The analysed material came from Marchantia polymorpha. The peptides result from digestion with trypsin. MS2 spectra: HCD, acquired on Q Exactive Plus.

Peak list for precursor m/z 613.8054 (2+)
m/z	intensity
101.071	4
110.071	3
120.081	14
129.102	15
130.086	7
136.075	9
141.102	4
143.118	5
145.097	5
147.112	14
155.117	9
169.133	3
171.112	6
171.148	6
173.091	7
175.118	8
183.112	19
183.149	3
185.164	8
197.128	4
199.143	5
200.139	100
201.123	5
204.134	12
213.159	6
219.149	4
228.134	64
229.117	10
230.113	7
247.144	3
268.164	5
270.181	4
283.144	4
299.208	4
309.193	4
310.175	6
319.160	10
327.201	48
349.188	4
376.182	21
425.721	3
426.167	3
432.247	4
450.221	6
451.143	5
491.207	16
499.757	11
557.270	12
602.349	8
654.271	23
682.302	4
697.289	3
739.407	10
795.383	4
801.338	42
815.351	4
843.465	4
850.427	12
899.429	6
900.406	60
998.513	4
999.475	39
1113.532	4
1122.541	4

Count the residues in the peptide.
Residues: 11.

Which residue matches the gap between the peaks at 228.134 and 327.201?
The gap comes to 99.067. The residue that fits is valine (V), residue mass 99.068.

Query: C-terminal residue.
Lysine (K)

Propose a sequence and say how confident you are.
- NLVVFYDGDGK, very high

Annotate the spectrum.
* 120.081 = immonium F
* 129.102 = y1-H2O
* 130.086 = y1-NH3
* 136.075 = immonium Y
* 147.112 = y1
* 171.148 = int VV-CO
* 185.164 = int LV-CO
* 199.143 = int VV
* 200.139 = a2
* 204.134 = y2
* 213.159 = int LV
* 219.149 = int VF-CO
* 228.134 = b2
* 247.144 = int VF
* 299.208 = a3
* 309.193 = b3-H2O
* 310.175 = b3-NH3
* 319.160 = y3
* 327.201 = b3
* 376.182 = y4
* 426.167 = int FYD
* 451.143 = int YDGD
* 491.207 = y5
* 654.271 = y6
* 801.338 = y7
* 900.406 = y8
* 999.475 = y9

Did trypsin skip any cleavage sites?
There are none.

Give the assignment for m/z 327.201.
The signal at m/z 327.201 is annotated b3: the first 3 residues (NLV), charge 1+.

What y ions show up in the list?
y1, y2, y3, y4, y5, y6, y7, y8 and y9.